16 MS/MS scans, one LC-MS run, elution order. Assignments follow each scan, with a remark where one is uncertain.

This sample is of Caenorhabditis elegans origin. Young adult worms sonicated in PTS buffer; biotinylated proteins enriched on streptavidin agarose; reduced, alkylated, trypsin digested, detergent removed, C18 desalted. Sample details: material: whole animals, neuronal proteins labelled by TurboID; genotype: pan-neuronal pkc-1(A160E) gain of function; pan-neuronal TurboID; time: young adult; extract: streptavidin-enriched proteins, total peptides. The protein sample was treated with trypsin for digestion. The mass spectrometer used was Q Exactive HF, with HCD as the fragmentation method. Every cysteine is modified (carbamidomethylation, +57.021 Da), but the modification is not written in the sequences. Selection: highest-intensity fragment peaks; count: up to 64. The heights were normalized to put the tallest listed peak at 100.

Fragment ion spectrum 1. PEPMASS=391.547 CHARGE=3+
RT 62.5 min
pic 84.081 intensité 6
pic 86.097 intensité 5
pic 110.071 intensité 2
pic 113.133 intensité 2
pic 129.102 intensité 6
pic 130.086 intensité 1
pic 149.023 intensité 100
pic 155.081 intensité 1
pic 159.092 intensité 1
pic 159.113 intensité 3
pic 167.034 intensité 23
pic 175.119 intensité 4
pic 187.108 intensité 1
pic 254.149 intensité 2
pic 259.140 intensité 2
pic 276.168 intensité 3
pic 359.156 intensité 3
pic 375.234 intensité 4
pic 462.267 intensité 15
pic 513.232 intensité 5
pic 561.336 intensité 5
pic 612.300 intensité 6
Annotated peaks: 175.119 -> y1 +R; 276.168 -> y2 +T; 375.234 -> y3 +V; 462.267 -> y4 +S; 561.336 -> y5 +V; 359.156 -> b3 +KDD; 513.232 -> b5 +PG; 612.300 -> b6 +V; 259.140 -> y2-17; 254.149 -> int PGV; 84.081 -> K-17 immonium
Call: KDDPGVVSVTR (0.99)
PTMs: none
Source protein: Transaldolase (tald-1, Q966C7)
Position in protein: 198-208
Species: Caenorhabditis elegans
Order not shown by the fragments: K1-D3, P4-G5

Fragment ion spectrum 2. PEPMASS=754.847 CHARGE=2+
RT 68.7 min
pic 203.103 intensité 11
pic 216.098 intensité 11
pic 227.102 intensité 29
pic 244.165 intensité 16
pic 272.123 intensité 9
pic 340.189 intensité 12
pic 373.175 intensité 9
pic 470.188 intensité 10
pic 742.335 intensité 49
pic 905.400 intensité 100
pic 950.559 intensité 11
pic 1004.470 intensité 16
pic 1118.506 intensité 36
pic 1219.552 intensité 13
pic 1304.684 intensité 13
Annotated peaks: 742.335 -> y6; 905.400 -> y7 +Y; 1004.470 -> y8 +V; 1118.506 -> y9 +N; 1219.552 -> y10 +T; 272.123 -> b3-18; 373.175 -> b4-18; 203.103 -> int TT; 216.098 -> int TN
Call: TSTTNVYSSTYER (0.90)
PTMs: none
Source protein: Intermediate Filament Organize (ifo-1, Q20330)
Position in protein: 330-342
Species: Caenorhabditis elegans
Order not shown by the fragments: T1-T3, S8-R13

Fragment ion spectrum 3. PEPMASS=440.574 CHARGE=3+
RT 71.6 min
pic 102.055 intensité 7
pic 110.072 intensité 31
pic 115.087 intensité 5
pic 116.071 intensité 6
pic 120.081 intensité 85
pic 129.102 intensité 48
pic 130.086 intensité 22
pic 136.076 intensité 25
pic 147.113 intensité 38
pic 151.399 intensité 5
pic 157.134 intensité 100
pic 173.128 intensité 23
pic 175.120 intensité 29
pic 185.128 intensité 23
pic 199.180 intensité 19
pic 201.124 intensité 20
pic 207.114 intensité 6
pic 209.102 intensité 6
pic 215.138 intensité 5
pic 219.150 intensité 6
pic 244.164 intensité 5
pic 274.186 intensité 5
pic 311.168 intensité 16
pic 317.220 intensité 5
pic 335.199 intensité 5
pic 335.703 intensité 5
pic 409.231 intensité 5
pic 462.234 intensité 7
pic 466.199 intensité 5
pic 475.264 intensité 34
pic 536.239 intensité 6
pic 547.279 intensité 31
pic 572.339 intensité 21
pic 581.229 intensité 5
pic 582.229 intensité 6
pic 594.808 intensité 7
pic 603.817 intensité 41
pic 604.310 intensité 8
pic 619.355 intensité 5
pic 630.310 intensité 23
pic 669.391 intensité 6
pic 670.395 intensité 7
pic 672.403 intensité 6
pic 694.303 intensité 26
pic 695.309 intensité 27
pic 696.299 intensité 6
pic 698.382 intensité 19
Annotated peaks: 175.120 -> y1 +R; 274.186 -> y2 +V; 475.264 -> y4 +SN; 547.279 -> y9^2; 603.817 -> y10^2 +I; 698.382 -> b6; 594.808 -> y10-18^2; 199.180 -> a2; 670.395 -> a6; 102.055 -> E immonium; 120.081 -> F immonium
Call: IIREEGFSNVR (0.99)
PTMs: none
Source protein: 2-methoxy-6-polyprenyl-1,4-benzoquinol methylase, mitochondrial (coq-5, P34666)
Position in protein: 256-266
Species: Caenorhabditis elegans
Order not shown by the fragments: R3-G6, S8-N9

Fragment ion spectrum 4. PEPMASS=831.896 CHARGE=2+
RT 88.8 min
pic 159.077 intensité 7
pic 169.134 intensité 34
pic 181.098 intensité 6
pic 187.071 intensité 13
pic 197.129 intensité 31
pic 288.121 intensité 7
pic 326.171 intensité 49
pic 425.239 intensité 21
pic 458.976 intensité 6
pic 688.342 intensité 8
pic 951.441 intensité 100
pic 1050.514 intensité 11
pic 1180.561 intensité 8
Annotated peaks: 951.441 -> y8; 1050.514 -> y9 +V; 688.342 -> y12^2 +PVE; 187.071 -> b2 +DA; 288.121 -> b3 +T; 159.077 -> a2; 169.134 -> int PV-28; 197.129 -> int PV; 326.171 -> int PVE; 425.239 -> int PVEV
Call: DATPVEVPIDNSDYK (0.90)
PTMs: none
Source protein: Coatomer subunit alpha (copa-1, Q9N4H7)
Position in protein: 588-602
Species: Caenorhabditis elegans
Order not shown by the fragments: D1-A2, P4-E6, P8-K15

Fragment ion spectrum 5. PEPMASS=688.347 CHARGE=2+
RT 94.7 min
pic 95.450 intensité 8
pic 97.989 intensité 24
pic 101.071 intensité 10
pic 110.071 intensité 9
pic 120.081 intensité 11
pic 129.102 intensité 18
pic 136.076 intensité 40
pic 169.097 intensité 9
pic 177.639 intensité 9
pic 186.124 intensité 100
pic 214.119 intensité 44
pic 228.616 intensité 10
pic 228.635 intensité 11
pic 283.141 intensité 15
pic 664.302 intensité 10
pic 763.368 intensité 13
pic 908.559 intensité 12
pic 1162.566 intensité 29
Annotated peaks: 664.302 -> y5; 763.368 -> y6 +V; 1162.566 -> y10; 214.119 -> b2 +NV; 129.102 -> y1-18; 283.141 -> b3-18; 186.124 -> a2
Call: NVSVNVVEDCLK (0.90)
PTMs: only the fixed ones
Source protein: DnaJ homolog dnj-10 (dnj-10, Q8TA83)
Position in protein: 182-193
Species: Caenorhabditis elegans
Order not shown by the fragments: N1-V2, S3-V6, E8-K12

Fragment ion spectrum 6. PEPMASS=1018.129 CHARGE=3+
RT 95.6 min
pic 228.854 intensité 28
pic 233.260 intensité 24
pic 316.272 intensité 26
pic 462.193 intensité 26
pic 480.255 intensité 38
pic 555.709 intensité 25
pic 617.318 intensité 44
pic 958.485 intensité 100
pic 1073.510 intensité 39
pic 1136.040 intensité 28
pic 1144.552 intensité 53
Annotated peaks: 480.255 -> y4; 617.318 -> y5 +H; 958.485 -> y9; 1073.510 -> y10 +D; 1144.552 -> y11 +A; 1136.040 -> y22^2; 462.193 -> b5-18
Call: ATYGSAACIDGAQTQGENIADNGGIHSAFR (0.60) / something unlisted (0.40)

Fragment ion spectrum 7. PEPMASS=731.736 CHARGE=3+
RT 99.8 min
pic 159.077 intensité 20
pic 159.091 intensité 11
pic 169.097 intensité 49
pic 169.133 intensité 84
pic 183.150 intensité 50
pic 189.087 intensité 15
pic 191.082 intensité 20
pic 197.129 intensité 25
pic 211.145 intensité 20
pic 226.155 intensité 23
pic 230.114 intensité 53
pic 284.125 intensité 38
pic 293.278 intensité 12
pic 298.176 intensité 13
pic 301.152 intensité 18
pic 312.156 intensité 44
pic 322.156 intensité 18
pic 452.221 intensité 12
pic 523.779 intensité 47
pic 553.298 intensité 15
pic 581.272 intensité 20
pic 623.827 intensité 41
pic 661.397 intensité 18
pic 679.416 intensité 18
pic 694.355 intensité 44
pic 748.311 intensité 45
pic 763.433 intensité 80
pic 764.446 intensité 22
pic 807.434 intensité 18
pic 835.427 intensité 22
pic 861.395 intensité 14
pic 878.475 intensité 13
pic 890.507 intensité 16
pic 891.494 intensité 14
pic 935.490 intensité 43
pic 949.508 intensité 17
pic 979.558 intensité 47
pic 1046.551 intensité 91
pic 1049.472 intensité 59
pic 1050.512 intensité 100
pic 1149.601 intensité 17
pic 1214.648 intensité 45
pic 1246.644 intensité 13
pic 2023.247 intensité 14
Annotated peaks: 553.298 -> y5; 763.433 -> y7 +PL; 878.475 -> y8 +D; 949.508 -> y9 +A; 1046.551 -> y10 +P; 523.779 -> y10^2; 1214.648 -> y12 +PA; 159.077 -> b2 +SA; 230.114 -> b3 +A; 301.152 -> b4 +A; 979.558 -> b11; 890.507 -> b10-18; 891.494 -> b10-17; 284.125 -> int PAD; 298.176 -> int PLS
Call: SAAAPKPVVSAPAPADPLSTAFK (0.90)
PTMs: none
Source protein: CUE domain-containing protein (CELE_Y71F9AL.9, Q9N4I3)
Position in protein: 115-137
Species: Caenorhabditis elegans
Order not shown by the fragments: S1-A2, P5-A11, P12-A13, P17-L18, S19-K23

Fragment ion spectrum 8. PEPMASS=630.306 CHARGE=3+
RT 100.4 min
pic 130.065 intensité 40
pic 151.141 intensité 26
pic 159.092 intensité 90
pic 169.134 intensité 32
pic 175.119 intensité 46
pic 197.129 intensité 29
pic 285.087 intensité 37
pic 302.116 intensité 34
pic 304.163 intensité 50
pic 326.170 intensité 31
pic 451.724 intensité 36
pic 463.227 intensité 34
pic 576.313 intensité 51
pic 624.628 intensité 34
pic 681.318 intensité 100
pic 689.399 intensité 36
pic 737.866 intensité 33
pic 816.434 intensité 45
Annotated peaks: 175.119 -> y1 +R; 304.163 -> y2 +E; 451.724 -> y7^2; 681.318 -> y12^2; 737.866 -> y13^2 +I; 302.116 -> b2 +WD; 624.628 -> precursor-17^3; 159.092 -> W immonium
Call: WDIISASVDDRTPEER (0.90)
PTMs: none
Source protein: Glutamate--cysteine ligase (gcs-1, Q20117)
Position in protein: 302-317
Species: Caenorhabditis elegans
Order not shown by the fragments: W1-D2, S5-D9, D10-E14

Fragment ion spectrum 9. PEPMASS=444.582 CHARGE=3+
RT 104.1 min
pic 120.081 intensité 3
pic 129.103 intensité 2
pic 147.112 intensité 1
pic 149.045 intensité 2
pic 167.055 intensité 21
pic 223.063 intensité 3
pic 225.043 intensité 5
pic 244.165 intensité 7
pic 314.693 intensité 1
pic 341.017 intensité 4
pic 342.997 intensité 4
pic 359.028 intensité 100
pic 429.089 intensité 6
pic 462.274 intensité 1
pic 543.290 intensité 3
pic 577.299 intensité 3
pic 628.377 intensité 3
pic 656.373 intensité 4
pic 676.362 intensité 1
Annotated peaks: 147.112 -> y1 +K; 244.165 -> y2 +P; 462.274 -> y4 +AF; 577.299 -> y5 +D; 676.362 -> y6 +V; 543.290 -> b5; 656.373 -> b6 +L; 129.103 -> y1-18; 628.377 -> a6; 120.081 -> F immonium
Call: SRLEGLVDAFPK (0.90)
PTMs: none
Source protein: Probable coatomer subunit delta (copd-1, Q09236)
Position in protein: 28-39
Species: Caenorhabditis elegans
Order not shown by the fragments: S1-G5, A9-F10

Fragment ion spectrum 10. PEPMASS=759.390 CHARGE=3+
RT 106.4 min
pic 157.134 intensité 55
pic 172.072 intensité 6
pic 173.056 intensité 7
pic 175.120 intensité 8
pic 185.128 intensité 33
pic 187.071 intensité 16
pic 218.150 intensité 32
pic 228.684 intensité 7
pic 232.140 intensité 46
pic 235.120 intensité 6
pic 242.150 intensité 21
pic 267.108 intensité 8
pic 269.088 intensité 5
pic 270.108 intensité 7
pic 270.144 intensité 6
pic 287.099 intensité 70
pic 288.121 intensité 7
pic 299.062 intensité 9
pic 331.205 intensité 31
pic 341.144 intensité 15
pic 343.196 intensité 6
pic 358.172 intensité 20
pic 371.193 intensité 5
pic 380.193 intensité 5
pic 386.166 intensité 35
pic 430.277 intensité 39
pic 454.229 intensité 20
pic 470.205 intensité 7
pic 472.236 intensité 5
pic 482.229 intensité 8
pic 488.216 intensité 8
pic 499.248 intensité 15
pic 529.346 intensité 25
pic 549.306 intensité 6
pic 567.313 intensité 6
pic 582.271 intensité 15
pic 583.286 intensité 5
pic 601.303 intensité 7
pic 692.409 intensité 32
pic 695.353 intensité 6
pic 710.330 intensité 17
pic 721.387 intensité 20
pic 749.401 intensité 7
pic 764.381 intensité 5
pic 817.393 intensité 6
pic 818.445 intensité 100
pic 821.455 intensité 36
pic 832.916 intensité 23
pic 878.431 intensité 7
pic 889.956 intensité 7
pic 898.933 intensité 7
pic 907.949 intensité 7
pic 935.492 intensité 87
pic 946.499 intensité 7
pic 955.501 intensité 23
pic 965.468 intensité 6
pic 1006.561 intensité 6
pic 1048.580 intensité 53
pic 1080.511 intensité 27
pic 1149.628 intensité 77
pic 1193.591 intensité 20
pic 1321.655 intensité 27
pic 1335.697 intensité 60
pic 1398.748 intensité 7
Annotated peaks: 218.150 -> y2 +AK; 549.306 -> y5 +SMI; 721.387 -> y7 +TA; 818.445 -> y8 +P; 955.501 -> y9 +H; 764.381 -> y14^2; 832.916 -> y15^2 +H; 173.056 -> b2 +DG; 287.099 -> b3 +N; 386.166 -> b4 +V; 499.248 -> b5 +L; 749.401 -> b7 +LH; 878.431 -> b8 +E; 1080.511 -> b10 +MA; 1193.591 -> b11 +I; 1321.655 -> b12 +Q; 907.949 -> b17^2; 269.088 -> b3-18; 482.229 -> b5-17; 898.933 -> b17-18^2; 358.172 -> a4; 270.144 -> int PTA; 380.193 -> int LHE; 488.216 -> int PTASM; 601.303 -> int PTASMI
Call: DGNVLLHEMAIQHPTASMIAK (0.99)
PTMs: none
Source protein: T-complex protein 1 subunit zeta (cct-6, P46550)
Position in protein: 59-79
Species: Caenorhabditis elegans
Order not shown by the fragments: D1-G2, M9-A10, T15-A16, M18-I19, A20-K21

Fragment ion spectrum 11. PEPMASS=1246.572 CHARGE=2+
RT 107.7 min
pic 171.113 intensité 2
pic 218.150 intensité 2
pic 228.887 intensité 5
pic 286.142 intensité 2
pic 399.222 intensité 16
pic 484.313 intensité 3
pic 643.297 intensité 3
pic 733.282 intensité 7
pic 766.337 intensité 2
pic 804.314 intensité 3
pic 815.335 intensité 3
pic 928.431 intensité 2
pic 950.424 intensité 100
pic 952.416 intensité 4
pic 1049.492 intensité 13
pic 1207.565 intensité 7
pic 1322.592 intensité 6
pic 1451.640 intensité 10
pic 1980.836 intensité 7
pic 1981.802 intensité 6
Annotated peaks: 218.150 -> y2 +AK; 766.337 -> y7; 950.424 -> y9 +PS; 1049.492 -> y10 +V; 1207.565 -> y12 +SA; 1322.592 -> y13 +D; 1451.640 -> y14 +E; 1980.836 -> y19; 171.113 -> b2 +LG; 399.222 -> b4 +LD; 928.431 -> b9; 286.142 -> int GLD
Call: LGLDIGDDEIEDSAVPSSCTAEAK (0.90)
PTMs: only the fixed ones
Source protein: Heat shock protein 90 (hsp-90, Q18688)
Position in protein: 664-687
Species: Caenorhabditis elegans
Order not shown by the fragments: L1-G2, L3-D4, G6-E9, S13-A14, P16-S17, S18-E22, A23-K24

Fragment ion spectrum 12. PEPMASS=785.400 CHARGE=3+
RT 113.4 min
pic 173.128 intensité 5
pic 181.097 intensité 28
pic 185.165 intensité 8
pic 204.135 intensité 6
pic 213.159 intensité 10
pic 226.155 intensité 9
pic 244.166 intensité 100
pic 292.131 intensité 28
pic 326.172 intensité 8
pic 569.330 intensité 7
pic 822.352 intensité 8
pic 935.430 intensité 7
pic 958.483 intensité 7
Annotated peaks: 244.166 -> y2 +PK; 569.330 -> y5 +PID; 958.483 -> y8 +FNQ; 292.131 -> b2 +YQ; 226.155 -> y2-18; 185.165 -> int VL-28; 213.159 -> int VL; 326.172 -> int PID
Call: YQENAEALQHVLFNQPIDPK (0.60) / something unlisted (0.40)

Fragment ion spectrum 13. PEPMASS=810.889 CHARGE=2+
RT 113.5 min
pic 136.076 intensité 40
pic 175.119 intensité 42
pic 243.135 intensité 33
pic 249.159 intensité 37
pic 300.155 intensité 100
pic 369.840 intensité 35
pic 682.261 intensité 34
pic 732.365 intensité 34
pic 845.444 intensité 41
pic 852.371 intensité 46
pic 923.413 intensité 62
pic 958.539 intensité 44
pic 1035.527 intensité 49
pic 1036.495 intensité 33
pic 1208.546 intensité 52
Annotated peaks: 175.119 -> y1 +R; 682.261 -> y5; 852.371 -> y7 +AV; 923.413 -> y8 +A; 1036.495 -> y9 +L; 1208.546 -> y11 +GD; 243.135 -> b2 +IE; 300.155 -> b3 +G
Call: IEGLGDLAAVEMCSR (0.99)
PTMs: only the fixed ones
Source protein: Leucine--tRNA ligase (lars-1, Q09996)
Position in protein: 435-449
Species: Caenorhabditis elegans
Order not shown by the fragments: I1-E2, G5-D6, A9-V10, E11-S14

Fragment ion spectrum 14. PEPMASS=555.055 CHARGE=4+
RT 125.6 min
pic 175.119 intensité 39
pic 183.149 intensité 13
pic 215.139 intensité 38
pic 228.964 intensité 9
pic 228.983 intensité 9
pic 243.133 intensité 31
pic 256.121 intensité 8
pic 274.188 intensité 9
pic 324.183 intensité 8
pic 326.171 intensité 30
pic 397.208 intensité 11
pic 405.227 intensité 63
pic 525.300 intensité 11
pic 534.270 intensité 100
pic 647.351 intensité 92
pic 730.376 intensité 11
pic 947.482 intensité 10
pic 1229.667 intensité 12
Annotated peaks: 175.119 -> y1 +R; 274.188 -> y2 +V; 405.227 -> y3 +M; 534.270 -> y4 +E; 647.351 -> y5 +I; 324.183 -> y5^2; 243.133 -> b2 +EL; 947.482 -> b8; 730.376 -> b6-18; 215.139 -> a2; 326.171 -> int PID; 397.208 -> int PIDA
Call: ELVDKYAQKPIDAVIEMVR (0.90)
PTMs: none
Source protein: Staphylococcal nuclease domain-containing protein 1 (tsn-1, Q19328)
Position in protein: 185-203
Species: Caenorhabditis elegans
Order not shown by the fragments: E1-L2, V3-Q8, K9-V14

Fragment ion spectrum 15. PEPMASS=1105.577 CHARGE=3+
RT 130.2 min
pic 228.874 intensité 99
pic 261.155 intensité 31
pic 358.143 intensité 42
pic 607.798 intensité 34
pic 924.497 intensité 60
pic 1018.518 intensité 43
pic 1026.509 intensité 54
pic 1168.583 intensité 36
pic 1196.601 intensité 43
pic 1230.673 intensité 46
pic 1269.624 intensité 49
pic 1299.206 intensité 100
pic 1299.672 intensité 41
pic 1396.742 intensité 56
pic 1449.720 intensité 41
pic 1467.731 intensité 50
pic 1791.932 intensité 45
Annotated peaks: 261.155 -> y2 +NK; 1196.601 -> y11; 1396.742 -> y13 +SL; 924.497 -> y17^2; 1026.509 -> b10; 1168.583 -> b12 +AA; 1269.624 -> b13 +T; 1467.731 -> b15 +PT; 1449.720 -> b15-18
Call: SGDNVFVHGIAATPTPLLQSLSEHAVANNLNK (0.60) / something unlisted (0.40)

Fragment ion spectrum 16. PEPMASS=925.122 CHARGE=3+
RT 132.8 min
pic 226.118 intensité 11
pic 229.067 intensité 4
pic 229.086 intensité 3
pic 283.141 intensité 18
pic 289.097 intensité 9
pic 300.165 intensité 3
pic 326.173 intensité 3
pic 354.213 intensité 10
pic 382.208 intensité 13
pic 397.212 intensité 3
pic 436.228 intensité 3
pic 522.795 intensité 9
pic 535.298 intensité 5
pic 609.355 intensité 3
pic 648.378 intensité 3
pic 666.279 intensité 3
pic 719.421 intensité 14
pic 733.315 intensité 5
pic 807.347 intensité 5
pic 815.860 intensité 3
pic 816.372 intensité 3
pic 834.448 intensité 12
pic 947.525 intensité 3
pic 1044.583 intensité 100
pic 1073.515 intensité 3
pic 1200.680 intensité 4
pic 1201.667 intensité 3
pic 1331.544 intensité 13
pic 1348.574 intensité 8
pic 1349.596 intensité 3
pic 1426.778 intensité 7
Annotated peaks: 436.228 -> y4; 535.298 -> y5 +V; 648.378 -> y6 +I; 719.421 -> y7 +A; 834.448 -> y8 +D; 947.525 -> y9 +I; 1044.583 -> y10 +P; 522.795 -> y10^2; 1200.680 -> y12 +GV; 289.097 -> b2 +QC; 1348.574 -> b11; 815.860 -> b14^2 +PQG; 733.315 -> b6-17; 1331.544 -> b11-17; 666.279 -> b11-17^2; 807.347 -> b14-17^2; 226.118 -> int PQ; 283.141 -> int PQG; 326.173 -> int PID; 382.208 -> int PQGV
Call: QCPNIHPDWEAPQGVPIDAIVFGGR (0.90)
PTMs: only the fixed ones
Source protein: Phosphoenolpyruvate carboxykinase [GTP] (pck-1, O44906)
Position in protein: 440-464
Species: Caenorhabditis elegans
Order not shown by the fragments: Q1-C2, P3-A11, P12-Q13, F22-R25